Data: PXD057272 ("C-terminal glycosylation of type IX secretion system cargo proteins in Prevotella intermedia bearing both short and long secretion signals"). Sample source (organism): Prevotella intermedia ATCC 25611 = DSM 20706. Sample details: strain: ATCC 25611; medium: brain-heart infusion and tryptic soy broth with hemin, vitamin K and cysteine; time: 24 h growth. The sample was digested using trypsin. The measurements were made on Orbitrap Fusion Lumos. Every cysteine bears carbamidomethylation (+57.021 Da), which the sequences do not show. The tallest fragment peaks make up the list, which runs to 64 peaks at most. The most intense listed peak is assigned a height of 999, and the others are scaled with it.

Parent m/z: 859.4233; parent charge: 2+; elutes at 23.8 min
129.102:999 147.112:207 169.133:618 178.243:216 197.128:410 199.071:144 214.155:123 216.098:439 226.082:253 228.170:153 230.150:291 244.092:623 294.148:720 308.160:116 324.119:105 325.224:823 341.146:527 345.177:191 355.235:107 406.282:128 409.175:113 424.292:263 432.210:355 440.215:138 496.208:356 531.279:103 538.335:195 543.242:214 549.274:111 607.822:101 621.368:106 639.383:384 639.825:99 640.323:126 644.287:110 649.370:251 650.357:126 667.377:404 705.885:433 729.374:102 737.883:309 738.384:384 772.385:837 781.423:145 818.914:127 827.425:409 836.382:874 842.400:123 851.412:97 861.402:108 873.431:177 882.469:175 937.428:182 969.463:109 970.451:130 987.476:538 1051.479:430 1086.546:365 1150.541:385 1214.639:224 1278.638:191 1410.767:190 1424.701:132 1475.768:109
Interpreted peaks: {"y1-H2O+": 129.102, "y1+": 147.112, "int. PV-CO": 169.133, "int. PV": 197.128, "a2+": 216.098, "b2-H2O+": 226.082, "int. VK": 228.170, "y2-CH4SO+": 230.150, "b2+": 244.092, "y2+": 294.148, "b3-NH3+": 324.119, "int. PVK": 325.224, "b3+": 341.146, "y3-CH4SO+": 345.177, "y3+": 409.175, "int. PVKV": 424.292, "y4-CH4SO+": 432.210, "b4+": 440.215, "y4+": 496.208, "y5-CH4SO+": 531.279, "int. PVKVN": 538.335, "int. PGSVSD": 543.242, "y12-CH4SO++": 607.822, "a6+": 639.383, "y12++": 639.825, "y12++ 13C": 640.323, "b6-H2O+": 649.370, "b6-NH3+": 650.357, "b6+": 667.377, "y14-CH4SO++": 705.885, "y14-NH3++": 729.374, "y14++": 737.883, "y14++ 13C": 738.384, "y8-CH4SO+": 772.385, "b7+": 781.423, "prec-CH4SO++": 827.425, "y8+": 836.382, "y9-CH4SO+": 873.431, "b8+": 882.469, "y9+": 937.428, "y10-CH4SO+": 987.476, "y10+": 1051.479, "y11-CH4SO+": 1086.546, "y11+": 1150.541, "y12-CH4SO+": 1214.639, "y12+": 1278.638, "y14-CH4SO+": 1410.767, "b14+": 1424.701}
Call: NEPVKVNTPGSVSDM[+15.9949]K
Reliability: very strong
Modified residues: oxidation on M15
Molecular formula: C71H120N20O27S
Theoretical neutral mass: 1716.8353 Da
Measured neutral mass: 1716.832 Da
Residues the ladder does not order: N1-E2, P9-V12